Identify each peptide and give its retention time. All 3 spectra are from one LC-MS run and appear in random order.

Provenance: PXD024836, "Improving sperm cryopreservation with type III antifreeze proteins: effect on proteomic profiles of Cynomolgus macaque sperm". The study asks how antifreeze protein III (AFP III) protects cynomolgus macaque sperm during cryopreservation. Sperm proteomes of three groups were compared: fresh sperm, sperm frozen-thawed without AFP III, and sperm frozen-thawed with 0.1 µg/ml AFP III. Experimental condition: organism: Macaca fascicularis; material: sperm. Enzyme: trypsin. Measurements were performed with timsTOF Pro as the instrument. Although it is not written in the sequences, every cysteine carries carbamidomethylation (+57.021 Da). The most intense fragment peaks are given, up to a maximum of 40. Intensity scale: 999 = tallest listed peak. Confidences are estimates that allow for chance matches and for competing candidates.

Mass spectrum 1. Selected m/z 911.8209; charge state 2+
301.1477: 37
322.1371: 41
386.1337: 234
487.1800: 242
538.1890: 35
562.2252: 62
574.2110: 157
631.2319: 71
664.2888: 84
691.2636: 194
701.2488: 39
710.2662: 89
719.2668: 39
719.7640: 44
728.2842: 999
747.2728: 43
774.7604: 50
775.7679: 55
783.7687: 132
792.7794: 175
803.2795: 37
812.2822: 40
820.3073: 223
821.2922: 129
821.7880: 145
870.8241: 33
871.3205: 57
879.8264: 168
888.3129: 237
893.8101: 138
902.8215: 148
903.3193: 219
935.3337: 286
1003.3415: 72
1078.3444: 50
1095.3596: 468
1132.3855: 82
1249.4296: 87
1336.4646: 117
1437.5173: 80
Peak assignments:
301.1477: b(3)
322.1371: y(3)-CH4SO
386.1337: y(3)
487.1800: y(4)
562.2252: b(5)
574.2110: y(5)
631.2319: y(6)
664.2888: y(7)-CH4SO
691.2636: b(6)
710.2662: y(7)-H2O
719.2668: b(13)(2+)
719.7640: b(13)(2+) iso1
728.2842: y(7)
783.7687: b(14)-H2O(2+)
792.7794: b(14)(2+)
803.2795: b(7)-NH3
812.2822: b(15)-H2O(2+)
820.3073: b(7)
821.2922: b(15)(2+)
821.7880: b(15)(2+) iso1
879.8264: precursor-CH4SO(2+)
888.3129: y(8)
902.8215: precursor-H2O(2+)
903.3193: precursor-NH3(2+)
935.3337: b(8)
1003.3415: y(9)
1078.3444: b(9)-NH3
1095.3596: b(9)
1132.3855: y(10)
1249.4296: b(11)
1336.4646: b(12)
1437.5173: b(13)
Suggested sequence: GKDTCEEDCPGSTM[+15.9949]GY 0.99
RT (min): 8.7

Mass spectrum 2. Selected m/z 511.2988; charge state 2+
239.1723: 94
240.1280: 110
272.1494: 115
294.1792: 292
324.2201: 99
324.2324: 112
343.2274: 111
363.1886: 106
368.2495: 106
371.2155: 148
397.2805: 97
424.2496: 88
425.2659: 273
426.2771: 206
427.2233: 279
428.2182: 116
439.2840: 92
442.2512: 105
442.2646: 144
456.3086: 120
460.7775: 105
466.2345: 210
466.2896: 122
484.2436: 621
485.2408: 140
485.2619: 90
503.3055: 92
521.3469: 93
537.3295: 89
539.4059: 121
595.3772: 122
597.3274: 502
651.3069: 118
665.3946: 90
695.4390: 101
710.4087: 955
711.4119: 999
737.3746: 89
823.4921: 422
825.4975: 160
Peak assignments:
294.1792: b(3)-H2O
425.2659: b(4)
427.2233: y(4)
460.7775: y(9)(2+)
466.2345: y(5)-H2O
484.2436: y(5)
595.3772: b(6)
597.3274: y(6)
710.4087: y(7)
823.4921: y(8)
Suggested sequence: TPILLGSLAH 0.99
RT (min): 43.5

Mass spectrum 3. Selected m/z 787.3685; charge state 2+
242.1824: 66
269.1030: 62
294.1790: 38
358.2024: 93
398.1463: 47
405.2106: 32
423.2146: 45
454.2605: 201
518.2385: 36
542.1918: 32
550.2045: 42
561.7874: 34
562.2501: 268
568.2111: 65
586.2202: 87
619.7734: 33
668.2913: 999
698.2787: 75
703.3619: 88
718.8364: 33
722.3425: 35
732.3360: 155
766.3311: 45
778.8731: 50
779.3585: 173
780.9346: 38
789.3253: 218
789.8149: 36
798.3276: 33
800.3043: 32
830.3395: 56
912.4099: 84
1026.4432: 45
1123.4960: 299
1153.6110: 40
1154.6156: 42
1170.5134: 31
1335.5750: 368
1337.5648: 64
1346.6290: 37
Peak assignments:
269.1030: b(2)
358.2024: y(3)
398.1463: b(3)
454.2605: y(4)-NH3
568.2111: b(5)-H2O
586.2202: b(5)
718.8364: y(12)(2+)
830.3395: b(7)
Suggested sequence: HMESTPFWSIKPN 0.99
RT (min): 31.0